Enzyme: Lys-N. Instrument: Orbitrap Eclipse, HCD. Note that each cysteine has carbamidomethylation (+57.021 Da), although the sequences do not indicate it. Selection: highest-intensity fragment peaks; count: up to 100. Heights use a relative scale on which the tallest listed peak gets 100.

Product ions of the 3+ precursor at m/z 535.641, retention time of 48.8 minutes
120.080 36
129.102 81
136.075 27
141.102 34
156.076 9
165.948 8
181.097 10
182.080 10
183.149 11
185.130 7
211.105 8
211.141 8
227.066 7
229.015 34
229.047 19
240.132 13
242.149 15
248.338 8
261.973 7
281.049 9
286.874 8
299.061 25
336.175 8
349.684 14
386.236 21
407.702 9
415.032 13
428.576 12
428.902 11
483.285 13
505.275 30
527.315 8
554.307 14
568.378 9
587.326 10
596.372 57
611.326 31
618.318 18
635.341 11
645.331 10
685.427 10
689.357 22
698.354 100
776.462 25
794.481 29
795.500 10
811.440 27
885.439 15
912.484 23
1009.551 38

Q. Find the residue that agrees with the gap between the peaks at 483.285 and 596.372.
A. The two peaks differ by 113.087; this matches leucine or isoleucine (L/I), residue mass 113.084.

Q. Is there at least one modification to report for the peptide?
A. No modifications to list.

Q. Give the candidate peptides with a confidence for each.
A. {"KGTVPLPTISGHREL": "99%"}

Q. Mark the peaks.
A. 554.307 is y4, 611.326 is y5, 698.354 is y6, 349.684 is y6++, 811.440 is y7, 912.484 is y8, 1009.551 is y9, 505.275 is y9++, 386.236 is b4, 483.285 is b5, 242.149 is b5++, 596.372 is b6, 794.481 is b8, 776.462 is b8-H2O, 568.378 is a6

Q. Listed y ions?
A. y4, y5, y6, y7, y8 and y9.

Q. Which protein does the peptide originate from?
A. Microtubule-associated protein 1A (MAP1A, P78559), residues 509 to 523.